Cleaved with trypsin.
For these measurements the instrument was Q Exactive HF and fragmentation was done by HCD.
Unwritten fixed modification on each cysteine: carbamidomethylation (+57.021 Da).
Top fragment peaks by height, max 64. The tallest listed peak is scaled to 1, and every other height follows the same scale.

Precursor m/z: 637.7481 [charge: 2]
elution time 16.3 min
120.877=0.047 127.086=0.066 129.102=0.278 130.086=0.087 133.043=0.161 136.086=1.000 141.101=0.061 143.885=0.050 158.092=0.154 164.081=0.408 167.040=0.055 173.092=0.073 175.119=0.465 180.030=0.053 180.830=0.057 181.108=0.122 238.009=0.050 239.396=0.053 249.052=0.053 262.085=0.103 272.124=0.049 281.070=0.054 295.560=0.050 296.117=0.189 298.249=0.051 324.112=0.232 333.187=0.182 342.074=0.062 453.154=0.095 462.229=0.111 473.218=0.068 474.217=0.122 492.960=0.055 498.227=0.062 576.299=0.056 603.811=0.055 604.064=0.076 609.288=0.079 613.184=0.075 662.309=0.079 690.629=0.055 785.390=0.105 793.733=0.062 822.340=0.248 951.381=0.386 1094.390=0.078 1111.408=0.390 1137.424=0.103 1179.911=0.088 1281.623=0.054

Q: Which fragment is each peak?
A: 136.09 -> a1, 175.12 -> y1, 164.08 -> b1, 1111.41 -> y9, 951.38 -> y8, 822.34 -> y7, 324.11 -> b2, 296.12 -> a2, 333.19 -> y3, 133.04 -> immonium C(cam), 158.09 -> y1-NH3, 462.23 -> y4, 453.15 -> b3, 662.31 -> y6, 1094.39 -> y9-NH3, 613.18 -> b4

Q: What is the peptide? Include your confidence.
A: [+26.0157]-HCECAEEGTR
Probability correct: 90%

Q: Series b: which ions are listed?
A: b1, b2, b3 and b4.

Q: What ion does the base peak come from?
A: m/z 136.086 is due to a1, that is, the first residue (H), charge 1+, minus CO.